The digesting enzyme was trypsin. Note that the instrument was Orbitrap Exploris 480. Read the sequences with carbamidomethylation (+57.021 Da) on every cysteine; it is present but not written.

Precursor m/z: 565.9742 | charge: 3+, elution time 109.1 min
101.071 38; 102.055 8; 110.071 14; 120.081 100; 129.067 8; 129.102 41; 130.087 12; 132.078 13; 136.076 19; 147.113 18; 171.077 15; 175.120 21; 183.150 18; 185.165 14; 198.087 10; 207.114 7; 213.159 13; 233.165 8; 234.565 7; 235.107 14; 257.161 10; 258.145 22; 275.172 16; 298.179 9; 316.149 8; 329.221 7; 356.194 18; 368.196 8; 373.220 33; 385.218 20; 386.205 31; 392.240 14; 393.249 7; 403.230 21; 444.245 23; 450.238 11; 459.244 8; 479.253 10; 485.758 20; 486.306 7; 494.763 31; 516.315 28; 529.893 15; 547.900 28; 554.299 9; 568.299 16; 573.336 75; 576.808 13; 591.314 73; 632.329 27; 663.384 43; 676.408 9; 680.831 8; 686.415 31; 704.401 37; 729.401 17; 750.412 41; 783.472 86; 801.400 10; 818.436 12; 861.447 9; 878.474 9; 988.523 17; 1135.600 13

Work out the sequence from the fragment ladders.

The 3+ precursor ion, m/z 565.9742, has neutral mass 1694.901 Da.

Start at 19.018 (water plus a proton) and follow the y series from the C-terminus:
y1 147.113: +128.095 = K
y2 275.172: +128.059 = Q
y3 403.230: +128.058 = Q
y4 516.315: +113.085 = L/I
y5 663.384: +147.069 = F
y6 750.412: +87.028 = S
y7 878.474: +128.062 = Q
MH+ minus the last y ion: 817.43 = a gap that this step does not resolve

The b ladder begins at 1.007 (a proton) and is read from the N-terminus:
b? 329.221: +328.214 = a gap that this step does not resolve
b? 444.245: +115.024 = D
b? 591.314: +147.069 = F
b? 704.401: +113.087 = L/I
b? 818.436: +114.035 = N

Combined: <328.214>DFLNQSFLQQK. These steps give only the mass of each gap. Leu and Ile weigh the same, so both are written L.

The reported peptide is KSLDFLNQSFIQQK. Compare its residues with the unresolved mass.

KSL accounts for the 328.214 gap (calc. 328.211).
The whole peptide comes to 1694.899 Da, against 1694.901 measured.

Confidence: 99%
Marked peaks:
imm Q 101.071
imm F 120.081
y1-H2O 129.102
y1-NH3 130.087
y1 147.113
y2-H2O 257.161
y2-NH3 258.145
y2 275.172
int SLD 316.149
b3 329.221
int LNQ 356.194
y3-H2O 385.218
y3-NH3 386.205
y3 403.230
b4 444.245
y4 516.315
b5 591.314
y5 663.384
a6 676.408
b6 704.401
y6 750.412
b7 818.436
y7-NH3 861.447
y7 878.474